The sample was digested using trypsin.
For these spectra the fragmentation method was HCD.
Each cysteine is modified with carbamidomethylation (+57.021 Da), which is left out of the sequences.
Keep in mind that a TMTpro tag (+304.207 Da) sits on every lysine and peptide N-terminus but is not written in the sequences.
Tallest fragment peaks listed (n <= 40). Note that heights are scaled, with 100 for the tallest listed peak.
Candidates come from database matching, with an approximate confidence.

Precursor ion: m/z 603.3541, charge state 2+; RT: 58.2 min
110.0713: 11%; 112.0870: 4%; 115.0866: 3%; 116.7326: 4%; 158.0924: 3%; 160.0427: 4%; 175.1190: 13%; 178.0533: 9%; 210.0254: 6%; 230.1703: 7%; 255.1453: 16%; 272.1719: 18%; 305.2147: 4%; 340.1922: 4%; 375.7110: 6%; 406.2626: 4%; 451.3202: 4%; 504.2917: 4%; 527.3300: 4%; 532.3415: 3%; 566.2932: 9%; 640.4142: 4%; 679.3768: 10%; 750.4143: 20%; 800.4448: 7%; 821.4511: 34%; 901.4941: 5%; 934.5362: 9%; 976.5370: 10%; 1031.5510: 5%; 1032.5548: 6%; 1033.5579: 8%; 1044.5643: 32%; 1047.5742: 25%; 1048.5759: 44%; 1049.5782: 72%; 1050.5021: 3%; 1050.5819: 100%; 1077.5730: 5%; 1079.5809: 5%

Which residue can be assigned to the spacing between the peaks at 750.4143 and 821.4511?
The gap equals 71.0368 and corresponds to alanine (A), which has a residue mass of 71.0371.

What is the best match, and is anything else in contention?
TCIAAIPR
Match probability: 0.99

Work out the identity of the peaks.
112.0870 imm R-NH3, 158.0924 y1-NH3, 175.1190 y1, 255.1453 y2-NH3, 272.1719 y2, 305.2147 whole tag, 406.2626 b1, 527.3300 y5, 566.2932 b2, 640.4142 y6, 679.3768 b3, 750.4143 b4, 800.4448 y7, 821.4511 b5, 934.5362 b6

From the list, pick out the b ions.
b1, b2, b3, b4, b5 and b6.

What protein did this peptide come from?
FRY like transcription coactivator (Fryl, F8VQ05, Mus musculus), residues 559 to 566.

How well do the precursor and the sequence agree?
Using the theoretical m/z of 603.3534, one obtains an error of +1.1 ppm.

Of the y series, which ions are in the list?
y1, y2, y5, y6 and y7.